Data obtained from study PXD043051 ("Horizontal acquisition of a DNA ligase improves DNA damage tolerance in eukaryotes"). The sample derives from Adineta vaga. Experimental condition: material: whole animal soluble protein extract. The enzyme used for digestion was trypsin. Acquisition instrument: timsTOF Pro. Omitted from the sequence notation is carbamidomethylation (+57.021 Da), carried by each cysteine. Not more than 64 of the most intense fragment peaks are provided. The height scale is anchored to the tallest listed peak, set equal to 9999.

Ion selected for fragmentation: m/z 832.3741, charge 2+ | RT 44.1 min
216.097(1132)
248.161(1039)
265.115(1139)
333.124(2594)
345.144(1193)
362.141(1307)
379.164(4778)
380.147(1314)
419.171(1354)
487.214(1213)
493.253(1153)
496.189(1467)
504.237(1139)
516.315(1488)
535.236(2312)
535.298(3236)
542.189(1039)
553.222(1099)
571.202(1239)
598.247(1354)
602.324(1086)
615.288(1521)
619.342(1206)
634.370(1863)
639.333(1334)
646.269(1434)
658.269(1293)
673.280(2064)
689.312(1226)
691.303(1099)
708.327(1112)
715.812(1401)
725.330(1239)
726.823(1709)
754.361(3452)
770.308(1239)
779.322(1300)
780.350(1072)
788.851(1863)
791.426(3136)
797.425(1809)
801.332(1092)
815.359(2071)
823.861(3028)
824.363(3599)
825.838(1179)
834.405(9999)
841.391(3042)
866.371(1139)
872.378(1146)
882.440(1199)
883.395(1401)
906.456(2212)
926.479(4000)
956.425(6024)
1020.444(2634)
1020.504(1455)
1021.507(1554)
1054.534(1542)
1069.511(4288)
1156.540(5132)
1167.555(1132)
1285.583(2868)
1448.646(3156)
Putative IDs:
#1 SQYESLDSDDLYTK [99%]
Modifications: none
Formula: C71H106N16O30
Intensity explained: 40%
Bonds covered: 10 of 13
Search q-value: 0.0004
Termini: one end was not made by the enzyme
Stretches of unproven order: D10-Y12, T13-K14
Annotated peaks:
216.097(1132) b2
248.161(1039) y2
265.115(1139) unknown
333.124(2594) unknown
345.144(1193) unknown
362.141(1307) b3-NH3
379.164(4778) b3
380.147(1314) int YES
419.171(1354) unknown
487.214(1213) unknown
493.253(1153) unknown
496.189(1467) unknown
504.237(1139) unknown
516.315(1488) unknown
535.236(2312) unknown
535.298(3236) unknown
542.189(1039) unknown
553.222(1099) unknown
571.202(1239) unknown
598.247(1354) unknown
602.324(1086) unknown
615.288(1521) unknown
619.342(1206) unknown
634.370(1863) unknown
639.333(1334) y5
646.269(1434) unknown
658.269(1293) unknown
673.280(2064) unknown
689.312(1226) unknown
691.303(1099) b6-NH3
708.327(1112) b6
715.812(1401) y12-H2O++
725.330(1239) unknown
726.823(1709) unknown
754.361(3452) y6
770.308(1239) unknown
779.322(1300) unknown
780.350(1072) y13-NH3++
788.851(1863) y13++
791.426(3136) unknown
797.425(1809) unknown
801.332(1092) unknown
815.359(2071) unknown
823.861(3028) prec-NH3++
824.363(3599) y7-NH3
825.838(1179) unknown
834.405(9999) unknown
841.391(3042) y7
866.371(1139) unknown
872.378(1146) unknown
882.440(1199) unknown
883.395(1401) unknown
906.456(2212) unknown
926.479(4000) unknown
956.425(6024) y8
1020.444(2634) unknown
1020.504(1455) unknown
1021.507(1554) unknown
1054.534(1542) unknown
1069.511(4288) y9
1156.540(5132) y10
1167.555(1132) unknown
1285.583(2868) y11
1448.646(3156) y12